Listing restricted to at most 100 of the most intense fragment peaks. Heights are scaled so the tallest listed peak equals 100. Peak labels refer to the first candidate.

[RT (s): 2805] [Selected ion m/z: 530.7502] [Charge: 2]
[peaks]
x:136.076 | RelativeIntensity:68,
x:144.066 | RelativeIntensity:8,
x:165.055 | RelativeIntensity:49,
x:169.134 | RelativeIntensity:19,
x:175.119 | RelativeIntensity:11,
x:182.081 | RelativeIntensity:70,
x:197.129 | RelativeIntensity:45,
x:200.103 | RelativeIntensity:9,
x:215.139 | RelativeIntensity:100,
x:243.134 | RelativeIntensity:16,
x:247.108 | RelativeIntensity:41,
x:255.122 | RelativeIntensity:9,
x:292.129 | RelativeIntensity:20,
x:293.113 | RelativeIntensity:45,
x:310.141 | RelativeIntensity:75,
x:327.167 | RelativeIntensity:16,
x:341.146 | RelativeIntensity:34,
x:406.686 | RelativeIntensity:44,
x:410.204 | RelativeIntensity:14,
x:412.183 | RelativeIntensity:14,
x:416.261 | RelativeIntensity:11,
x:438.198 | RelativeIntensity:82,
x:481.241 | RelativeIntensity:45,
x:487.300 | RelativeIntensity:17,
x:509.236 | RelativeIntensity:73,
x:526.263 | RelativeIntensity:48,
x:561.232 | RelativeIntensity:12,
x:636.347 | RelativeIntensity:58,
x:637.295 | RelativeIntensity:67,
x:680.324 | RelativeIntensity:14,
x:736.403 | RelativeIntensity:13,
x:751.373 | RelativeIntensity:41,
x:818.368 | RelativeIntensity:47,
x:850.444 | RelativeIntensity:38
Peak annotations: 182.081 is y1, 310.141 is y2, 509.236 is y4, 818.368 is y7, 243.134 is b2, 680.324 is b6, 292.129 is y2-H2O, 293.113 is y2-NH3, 215.139 is a2, 200.103 is internal QA, 341.146 is internal PDQ, 412.183 is internal PDQA, 438.198 is internal PPDQ, 637.295 is internal PPDQAQ, 136.076 is imm Y
Best candidate: ELPPDQAQY
Probability correct: 0.99
PTMs: none; Molecular formula: C47H69N11O17; Precursor mass error: -1.4 ppm; Bond coverage: 5 of 8; Protein match: Alpha-actinin-2 (Actn2, Q9JI91); Taxon: Mus musculus; Measured neutral mass: 1059.486 Da; Termini: one end was not made by the enzyme

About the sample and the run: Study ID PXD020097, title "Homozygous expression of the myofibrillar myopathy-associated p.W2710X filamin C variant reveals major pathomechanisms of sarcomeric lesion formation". Species sampled: Mus musculus. Conditions of this sample: material: soleus muscle fiber sarcoplasm, laser-microdissected; extract: tryptic digest. Protease: trypsin. Measurements were performed with Q Exactive as the instrument.